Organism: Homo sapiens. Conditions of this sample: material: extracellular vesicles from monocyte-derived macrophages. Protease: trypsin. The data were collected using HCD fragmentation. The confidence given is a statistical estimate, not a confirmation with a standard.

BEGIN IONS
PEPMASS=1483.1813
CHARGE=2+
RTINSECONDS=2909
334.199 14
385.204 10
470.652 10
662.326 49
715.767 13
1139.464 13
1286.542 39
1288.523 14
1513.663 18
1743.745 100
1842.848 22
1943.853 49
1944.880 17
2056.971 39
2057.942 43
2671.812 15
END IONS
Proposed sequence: YDQATDTILTVTENIFSSMGDAGEMVR with an M+1 precursor
Certainty: 0.80
Runners-up: YDQ[Deamidated]ATDTILTVTENIFSSMGDAGEMVR (confidence 0.10)
The 1 Da shift has two readings: isotope or deamidation.
Organism: Homo sapiens
Precursor neutral mass: 2964.348 Da (M+1 peak)
Assigned peaks (first sequence): y6 662.326 | y11 1139.464 | y12 1286.542 | y14 1513.663 | y16 1743.745 | y17 1842.848 | y18 1943.853 | y19 2056.971